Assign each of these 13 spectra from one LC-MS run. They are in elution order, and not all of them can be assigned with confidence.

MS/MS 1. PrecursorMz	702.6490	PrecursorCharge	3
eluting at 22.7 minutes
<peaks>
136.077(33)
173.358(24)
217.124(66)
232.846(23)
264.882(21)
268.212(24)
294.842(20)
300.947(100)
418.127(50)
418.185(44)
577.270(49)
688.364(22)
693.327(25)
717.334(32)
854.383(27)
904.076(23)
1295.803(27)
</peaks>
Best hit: no peptide assigned

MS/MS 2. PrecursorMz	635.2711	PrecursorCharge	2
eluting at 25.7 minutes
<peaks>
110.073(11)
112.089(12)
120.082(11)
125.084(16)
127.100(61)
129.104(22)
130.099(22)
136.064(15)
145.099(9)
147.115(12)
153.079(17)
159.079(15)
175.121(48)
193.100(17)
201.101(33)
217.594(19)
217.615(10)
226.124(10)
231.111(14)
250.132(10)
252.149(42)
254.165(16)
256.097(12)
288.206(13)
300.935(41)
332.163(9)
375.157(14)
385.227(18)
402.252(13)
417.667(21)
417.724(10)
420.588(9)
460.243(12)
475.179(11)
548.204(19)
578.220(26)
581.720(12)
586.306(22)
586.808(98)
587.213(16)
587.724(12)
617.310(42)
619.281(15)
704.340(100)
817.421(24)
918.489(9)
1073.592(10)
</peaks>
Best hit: unidentified

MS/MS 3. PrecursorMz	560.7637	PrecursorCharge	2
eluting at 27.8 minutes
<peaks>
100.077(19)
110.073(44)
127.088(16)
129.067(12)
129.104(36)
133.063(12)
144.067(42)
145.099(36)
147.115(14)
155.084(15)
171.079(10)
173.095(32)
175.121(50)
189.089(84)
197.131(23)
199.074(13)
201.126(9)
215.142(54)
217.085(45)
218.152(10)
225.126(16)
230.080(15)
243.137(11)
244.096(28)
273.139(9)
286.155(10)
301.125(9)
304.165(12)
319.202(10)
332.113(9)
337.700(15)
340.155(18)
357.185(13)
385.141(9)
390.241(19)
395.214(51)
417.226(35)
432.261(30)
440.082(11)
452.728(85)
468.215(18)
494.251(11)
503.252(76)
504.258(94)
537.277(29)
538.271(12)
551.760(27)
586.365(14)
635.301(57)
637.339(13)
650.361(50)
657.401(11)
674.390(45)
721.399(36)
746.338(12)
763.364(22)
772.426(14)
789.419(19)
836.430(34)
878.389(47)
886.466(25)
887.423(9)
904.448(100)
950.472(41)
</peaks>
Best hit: ELDQMSGGQR
ID confidence: 99%
Calculated monoisotopic mass: 1119.4979 Da | Error: +13.4 ppm
Fragment annotation: 175.121 is y1, 215.142 is a2, 225.126 is b2-H2O, 243.137 is b2, 286.155 is y2-NH3, 340.155 is b3-H2O, 417.226 is y4, 468.215 is b4-H2O, 504.258 is y5, 551.760 is prec-H2O 2+, 635.301 is y6, 746.338 is y7-NH3, 763.364 is y7, 878.389 is y8

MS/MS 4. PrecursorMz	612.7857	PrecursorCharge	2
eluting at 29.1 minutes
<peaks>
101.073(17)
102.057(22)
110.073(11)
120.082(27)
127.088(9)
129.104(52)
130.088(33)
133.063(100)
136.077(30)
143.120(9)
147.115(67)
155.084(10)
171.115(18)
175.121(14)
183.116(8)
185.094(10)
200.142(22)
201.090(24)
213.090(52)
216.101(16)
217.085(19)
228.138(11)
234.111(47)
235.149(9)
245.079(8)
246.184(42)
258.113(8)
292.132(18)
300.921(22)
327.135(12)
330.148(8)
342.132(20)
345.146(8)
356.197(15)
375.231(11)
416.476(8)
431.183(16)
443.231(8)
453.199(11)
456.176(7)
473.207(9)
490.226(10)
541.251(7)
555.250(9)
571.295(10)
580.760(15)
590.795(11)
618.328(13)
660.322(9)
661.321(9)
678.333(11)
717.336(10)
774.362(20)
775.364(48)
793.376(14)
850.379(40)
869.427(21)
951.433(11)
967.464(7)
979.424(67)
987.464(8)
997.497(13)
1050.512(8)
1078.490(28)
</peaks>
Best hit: LGANSQYQETN
ID confidence: 90%
Calculated monoisotopic mass: 1223.5418 Da | Error: +12.2 ppm
Fragment annotation: 101.073 is imm Q, 102.057 is imm E, 133.063 is y1, 136.077 is imm Y, 143.120 is a2, 171.115 is b2, 216.101 is y2-H2O, 217.085 is y2-NH3, 234.111 is y2, 345.146 is y3-H2O, 356.197 is b4, 443.231 is b5, 473.207 is y4-H2O, 571.295 is b6, 717.336 is b7-NH3
Looks chimeric with: TRSEGFGDEVK, 2+, precursor 612.81. Ions: 147.115 is y1, 246.184 is y2, 375.231 is y3, 678.333 is b6, 850.379 is b8, 979.424 is b9, 1078.490 is b10

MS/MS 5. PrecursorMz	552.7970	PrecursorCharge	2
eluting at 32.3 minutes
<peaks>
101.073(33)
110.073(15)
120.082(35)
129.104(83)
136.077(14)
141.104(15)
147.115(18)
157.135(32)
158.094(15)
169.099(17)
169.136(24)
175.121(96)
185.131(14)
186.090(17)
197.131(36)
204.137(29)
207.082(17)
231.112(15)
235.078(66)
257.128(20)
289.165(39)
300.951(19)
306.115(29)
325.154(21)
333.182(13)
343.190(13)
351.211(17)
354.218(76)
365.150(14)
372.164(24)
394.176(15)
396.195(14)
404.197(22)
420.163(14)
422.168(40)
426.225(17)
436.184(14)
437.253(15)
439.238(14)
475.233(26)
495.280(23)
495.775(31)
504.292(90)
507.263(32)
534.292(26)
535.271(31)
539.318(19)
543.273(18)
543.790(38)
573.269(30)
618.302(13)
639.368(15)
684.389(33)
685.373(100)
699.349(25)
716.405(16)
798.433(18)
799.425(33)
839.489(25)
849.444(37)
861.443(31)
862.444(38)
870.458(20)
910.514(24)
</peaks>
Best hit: QLM[Oxidation]AQAIEGK
ID confidence: 30%
Fragment annotation: 101.073 is a1, 147.115 is y1, 204.137 is y2, 333.182 is y3, 372.164 is b3-NH3, 543.790 is prec-H2O 2+, 716.405 is y7

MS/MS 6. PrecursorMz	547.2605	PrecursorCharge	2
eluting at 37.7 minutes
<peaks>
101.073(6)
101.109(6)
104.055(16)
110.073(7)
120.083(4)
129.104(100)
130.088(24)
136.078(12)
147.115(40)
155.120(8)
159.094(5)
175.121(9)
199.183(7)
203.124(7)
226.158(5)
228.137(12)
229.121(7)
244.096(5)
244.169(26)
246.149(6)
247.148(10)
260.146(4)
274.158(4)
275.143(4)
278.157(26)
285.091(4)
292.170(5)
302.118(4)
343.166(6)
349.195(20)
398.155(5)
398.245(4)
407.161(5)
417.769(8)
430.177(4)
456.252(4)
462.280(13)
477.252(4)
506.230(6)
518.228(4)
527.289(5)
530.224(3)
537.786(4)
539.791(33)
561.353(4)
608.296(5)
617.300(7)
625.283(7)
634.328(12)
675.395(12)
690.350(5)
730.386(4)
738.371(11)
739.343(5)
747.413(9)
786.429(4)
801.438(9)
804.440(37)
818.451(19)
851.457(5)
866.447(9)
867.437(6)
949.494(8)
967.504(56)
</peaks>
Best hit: no peptide assigned

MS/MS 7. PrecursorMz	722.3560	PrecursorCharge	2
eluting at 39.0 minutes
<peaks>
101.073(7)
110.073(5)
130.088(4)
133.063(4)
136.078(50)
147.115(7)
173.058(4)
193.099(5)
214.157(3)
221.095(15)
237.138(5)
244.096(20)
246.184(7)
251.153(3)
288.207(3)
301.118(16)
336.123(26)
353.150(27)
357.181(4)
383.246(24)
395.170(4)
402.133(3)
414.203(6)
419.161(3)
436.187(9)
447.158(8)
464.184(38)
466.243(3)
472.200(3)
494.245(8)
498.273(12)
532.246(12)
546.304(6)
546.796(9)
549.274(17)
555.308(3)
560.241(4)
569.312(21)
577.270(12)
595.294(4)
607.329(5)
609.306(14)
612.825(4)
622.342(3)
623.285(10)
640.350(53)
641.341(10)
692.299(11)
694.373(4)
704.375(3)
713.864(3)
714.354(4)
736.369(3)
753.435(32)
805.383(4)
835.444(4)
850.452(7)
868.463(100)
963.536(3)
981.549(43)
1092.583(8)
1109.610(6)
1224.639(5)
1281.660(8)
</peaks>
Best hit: unknown

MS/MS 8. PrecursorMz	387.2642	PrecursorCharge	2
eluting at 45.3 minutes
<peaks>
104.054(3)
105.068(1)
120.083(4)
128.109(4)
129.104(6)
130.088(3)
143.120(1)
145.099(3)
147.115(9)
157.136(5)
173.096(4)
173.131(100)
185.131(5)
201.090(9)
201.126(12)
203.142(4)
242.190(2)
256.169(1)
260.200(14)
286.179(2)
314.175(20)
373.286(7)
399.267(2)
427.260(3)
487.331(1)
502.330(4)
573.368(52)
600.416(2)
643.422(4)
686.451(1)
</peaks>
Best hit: no confident match

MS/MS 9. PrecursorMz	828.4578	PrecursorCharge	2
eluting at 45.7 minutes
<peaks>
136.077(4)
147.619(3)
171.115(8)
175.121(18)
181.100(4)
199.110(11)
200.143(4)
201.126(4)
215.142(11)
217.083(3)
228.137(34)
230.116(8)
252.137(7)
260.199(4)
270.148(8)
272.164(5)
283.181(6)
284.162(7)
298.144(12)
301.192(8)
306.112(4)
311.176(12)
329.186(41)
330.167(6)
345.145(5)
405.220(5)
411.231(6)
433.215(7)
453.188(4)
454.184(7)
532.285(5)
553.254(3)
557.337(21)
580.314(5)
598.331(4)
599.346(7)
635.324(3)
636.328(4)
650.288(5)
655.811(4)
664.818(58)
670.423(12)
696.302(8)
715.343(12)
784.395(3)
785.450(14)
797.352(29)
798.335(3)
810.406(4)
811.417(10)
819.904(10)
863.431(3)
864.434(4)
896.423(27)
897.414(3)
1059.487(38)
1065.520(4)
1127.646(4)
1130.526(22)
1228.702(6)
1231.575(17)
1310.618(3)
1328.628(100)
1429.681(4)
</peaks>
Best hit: unassigned

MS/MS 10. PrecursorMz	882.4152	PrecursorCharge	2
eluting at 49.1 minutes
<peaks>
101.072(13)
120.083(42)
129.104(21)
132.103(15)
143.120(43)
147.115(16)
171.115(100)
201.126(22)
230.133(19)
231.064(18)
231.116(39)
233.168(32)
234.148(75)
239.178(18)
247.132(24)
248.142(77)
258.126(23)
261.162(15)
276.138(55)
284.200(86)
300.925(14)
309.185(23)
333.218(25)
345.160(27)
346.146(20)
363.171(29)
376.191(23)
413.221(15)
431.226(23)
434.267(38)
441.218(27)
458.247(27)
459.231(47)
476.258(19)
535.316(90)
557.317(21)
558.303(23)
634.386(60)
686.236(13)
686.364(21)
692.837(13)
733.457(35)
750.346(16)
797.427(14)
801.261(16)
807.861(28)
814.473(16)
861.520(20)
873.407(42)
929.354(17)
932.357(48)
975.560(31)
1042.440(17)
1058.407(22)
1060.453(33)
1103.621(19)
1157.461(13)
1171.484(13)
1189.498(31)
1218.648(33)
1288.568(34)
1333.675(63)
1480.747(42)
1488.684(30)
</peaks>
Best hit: QFSLVEKPDENDDDI
ID confidence: 99%
Calculated monoisotopic mass: 1762.7897 Da | Error: +14.8 ppm
Fragment annotation: 101.072 is a1, 120.083 is imm F, 132.103 is y1, 247.132 is y2, 248.142 is a2, 258.126 is b2-H2O, 276.138 is b2, 345.160 is b3-H2O, 346.146 is b3-NH3, 363.171 is b3, 458.247 is b4-H2O, 459.231 is b4-NH3, 476.258 is b4, 557.317 is b5-H2O, 558.303 is b5-NH3, 686.236 is int(PDENDD), 686.364 is b6-H2O, 692.837 is b12-H2O 2+, 750.346 is b13-H2O 2+, 807.861 is b14-H2O 2+, 873.407 is prec-H2O 2+, 932.357 is y8, 1042.440 is y9-H2O, 1060.453 is y9, 1171.484 is y10-H2O, 1189.498 is y10, 1288.568 is y11, 1488.684 is y13
Looks chimeric with: AVLFDDQNQVVTTVSK, 2+, precursor 882.47. Ions: 147.115 is y1, 171.115 is b2, 234.148 is y2, 284.200 is b3, 333.218 is y3, 434.267 is y4, 535.316 is y5, 634.386 is y6, 733.457 is y7, 975.560 is y9, 1103.621 is y10, 1218.648 is y11, 1333.675 is y12, 1480.747 is y13

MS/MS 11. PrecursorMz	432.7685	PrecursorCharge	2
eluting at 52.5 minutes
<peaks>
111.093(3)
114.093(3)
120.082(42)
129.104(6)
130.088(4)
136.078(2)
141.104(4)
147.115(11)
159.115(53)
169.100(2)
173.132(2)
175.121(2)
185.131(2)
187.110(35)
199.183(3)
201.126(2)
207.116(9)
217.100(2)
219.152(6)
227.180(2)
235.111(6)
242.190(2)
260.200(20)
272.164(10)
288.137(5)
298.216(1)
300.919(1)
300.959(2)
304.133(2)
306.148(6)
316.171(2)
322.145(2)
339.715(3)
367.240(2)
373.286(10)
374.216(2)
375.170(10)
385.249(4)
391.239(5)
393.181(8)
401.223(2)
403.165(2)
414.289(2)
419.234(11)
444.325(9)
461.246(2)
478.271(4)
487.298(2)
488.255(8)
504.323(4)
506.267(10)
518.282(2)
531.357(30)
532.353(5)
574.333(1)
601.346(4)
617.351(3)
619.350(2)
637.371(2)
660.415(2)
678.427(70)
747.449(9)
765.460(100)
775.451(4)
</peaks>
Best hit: LAYASIVK
ID confidence: 70%
Fragment annotation: 129.104 is y1-H2O, 130.088 is y1-NH3, 136.078 is imm Y, 147.115 is y1, 185.131 is b2, 391.239 is a4, 401.223 is b4-H2O, 419.234 is b4, 478.271 is a5, 488.255 is b5-H2O, 506.267 is b5, 601.346 is b6-H2O, 619.350 is b6

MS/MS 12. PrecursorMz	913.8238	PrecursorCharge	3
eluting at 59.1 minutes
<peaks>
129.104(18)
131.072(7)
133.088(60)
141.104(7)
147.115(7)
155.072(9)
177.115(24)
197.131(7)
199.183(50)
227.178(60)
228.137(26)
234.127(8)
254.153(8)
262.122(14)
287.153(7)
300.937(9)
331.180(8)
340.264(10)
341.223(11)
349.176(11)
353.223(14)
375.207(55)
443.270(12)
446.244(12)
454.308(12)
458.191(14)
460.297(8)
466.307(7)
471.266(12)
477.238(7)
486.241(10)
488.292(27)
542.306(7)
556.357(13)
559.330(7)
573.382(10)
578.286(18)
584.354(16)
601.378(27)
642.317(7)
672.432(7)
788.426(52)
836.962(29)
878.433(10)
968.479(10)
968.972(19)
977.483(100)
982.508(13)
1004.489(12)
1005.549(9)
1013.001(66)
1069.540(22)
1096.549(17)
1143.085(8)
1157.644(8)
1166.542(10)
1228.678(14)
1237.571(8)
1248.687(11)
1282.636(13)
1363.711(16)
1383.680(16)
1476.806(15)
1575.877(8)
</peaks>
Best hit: none found

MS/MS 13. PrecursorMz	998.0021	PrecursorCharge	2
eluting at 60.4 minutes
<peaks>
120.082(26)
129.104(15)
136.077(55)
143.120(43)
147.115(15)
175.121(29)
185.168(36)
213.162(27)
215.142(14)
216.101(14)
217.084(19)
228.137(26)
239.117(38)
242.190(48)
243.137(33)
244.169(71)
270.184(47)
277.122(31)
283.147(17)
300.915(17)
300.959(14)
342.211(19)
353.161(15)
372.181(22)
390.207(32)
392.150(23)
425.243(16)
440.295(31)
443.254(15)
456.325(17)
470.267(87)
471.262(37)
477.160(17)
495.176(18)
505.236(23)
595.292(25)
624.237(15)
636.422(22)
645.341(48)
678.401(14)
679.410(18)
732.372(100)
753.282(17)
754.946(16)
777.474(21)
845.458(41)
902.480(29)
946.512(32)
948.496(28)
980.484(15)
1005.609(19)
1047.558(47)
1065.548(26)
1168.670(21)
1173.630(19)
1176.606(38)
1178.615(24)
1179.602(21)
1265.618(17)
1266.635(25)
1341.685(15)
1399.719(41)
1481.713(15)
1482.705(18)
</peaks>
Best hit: unassigned

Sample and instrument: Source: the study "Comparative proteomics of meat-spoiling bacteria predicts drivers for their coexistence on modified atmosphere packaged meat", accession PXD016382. The sample: material: bacterial cells; medium: meat simulation medium; time: exponential growth phase. Digestion enzyme: trypsin. Mass spectrometer Q Exactive HF-X, fragmentation HCD.